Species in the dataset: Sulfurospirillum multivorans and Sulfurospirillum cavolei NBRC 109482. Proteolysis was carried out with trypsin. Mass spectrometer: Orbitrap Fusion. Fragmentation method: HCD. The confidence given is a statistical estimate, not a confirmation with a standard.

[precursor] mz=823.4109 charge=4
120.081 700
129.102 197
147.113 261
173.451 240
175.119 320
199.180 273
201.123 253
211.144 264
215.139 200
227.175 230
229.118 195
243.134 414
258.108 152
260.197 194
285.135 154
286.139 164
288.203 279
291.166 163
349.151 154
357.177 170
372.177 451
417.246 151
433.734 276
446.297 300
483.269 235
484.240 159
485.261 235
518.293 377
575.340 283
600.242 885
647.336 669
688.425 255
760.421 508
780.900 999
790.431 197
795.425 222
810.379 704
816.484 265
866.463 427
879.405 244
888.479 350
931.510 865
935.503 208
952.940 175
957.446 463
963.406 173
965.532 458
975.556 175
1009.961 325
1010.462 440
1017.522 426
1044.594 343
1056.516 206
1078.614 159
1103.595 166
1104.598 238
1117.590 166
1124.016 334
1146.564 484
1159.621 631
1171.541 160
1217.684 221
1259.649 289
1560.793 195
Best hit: HFDAEPIFVDIDKDDFNIDIDQLESVLK
Confidence: almost certain
Mods: none | Theoretical neutral mass: 3289.6031 Da | Precursor error: +3.5 ppm | Cleavages seen: 19 of 27 | From protein: 3-amino-5-hydroxybenzoic acid synthase family protein (SMUL_1930, A0AA86E021) | Protein's organism: Sulfurospirillum multivorans
Ion assignments:
- immonium F, 120.081
- y1-H2O, 129.102
- y1, 147.113
- y4-NH3++, 215.139
- y2, 260.197
- b2, 285.135
- b6++, 349.151
- y4, 446.297
- y5, 575.340
- b5, 600.242
- y6, 688.425
- b7, 810.379
- y7, 816.484
- b15++, 879.405
- y8, 931.510
- b16++, 952.940
- b8, 957.446
- b17++, 1009.961
- b17++ isotope, 1010.462
- y9, 1044.594
- b9, 1056.516
- b19++, 1124.016
- y10, 1159.621
- b10, 1171.541
Likely interfering peptide: AVDAALEAISEALVSGK (2+, m/z 822.45): b3 286.139, y3 291.166, b4 357.177, y8 790.431, y11 1103.595